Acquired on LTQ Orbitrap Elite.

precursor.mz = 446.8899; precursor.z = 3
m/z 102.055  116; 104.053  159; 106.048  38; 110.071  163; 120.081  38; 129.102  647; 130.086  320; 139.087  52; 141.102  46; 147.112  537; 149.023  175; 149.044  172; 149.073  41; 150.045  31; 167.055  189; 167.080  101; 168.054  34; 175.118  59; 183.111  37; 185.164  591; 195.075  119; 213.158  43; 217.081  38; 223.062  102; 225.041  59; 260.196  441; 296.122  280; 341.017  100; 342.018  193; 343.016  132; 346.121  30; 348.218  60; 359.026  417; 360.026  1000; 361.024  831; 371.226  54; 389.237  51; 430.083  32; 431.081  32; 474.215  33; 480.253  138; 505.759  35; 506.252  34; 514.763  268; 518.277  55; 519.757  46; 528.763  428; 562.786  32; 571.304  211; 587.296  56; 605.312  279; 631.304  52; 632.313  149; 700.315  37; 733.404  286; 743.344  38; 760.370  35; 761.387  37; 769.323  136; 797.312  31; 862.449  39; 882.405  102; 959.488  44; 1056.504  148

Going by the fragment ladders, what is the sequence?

With m/z 446.8899 and charge 3+, the precursor has a neutral mass of 1337.648 Da.

y ladder from the C-terminus, baseline water + proton = 19.018:
y1 147.112: +128.094 = K
y2 260.196: +113.084 = L/I
y3 389.237: +129.041 = E
y4 518.277: +129.040 = E
y5 605.312: +87.035 = S
y6 733.404: +128.092 = K
y7 862.449: +129.045 = E
y8 959.488: +97.039 = P
Intact peptide (MH+) less the final y ion: 379.17 = a gap, left open

The steps fix [379.17]PEKSEELK, where a mass stands for residues that they leave open. Read L as L or I.

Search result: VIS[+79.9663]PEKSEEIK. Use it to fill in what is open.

379.17 Da is VIS[+79.9663], whose residues add up to 379.151.
Whole peptide: calculated 1337.648 Da, measured 1337.648.

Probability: 0.99
What each peak is: y1 (147.112), y2 (260.196), y3 (389.237), y4 (518.277), y5 (605.312), y6 (733.404), y7 (862.449), y8 (959.488), y8++ (480.253), b2 (213.158), y1-H2O (129.102), y1-NH3 (130.086), y3-H2O (371.226), y5-H2O (587.296), y9-H3PO4++ (514.763), y10-H3PO4++ (571.304), a2 (185.164), internal SEE (346.121), internal EKSE (474.215), internal PEKSEE (700.315), imm(E) (102.055)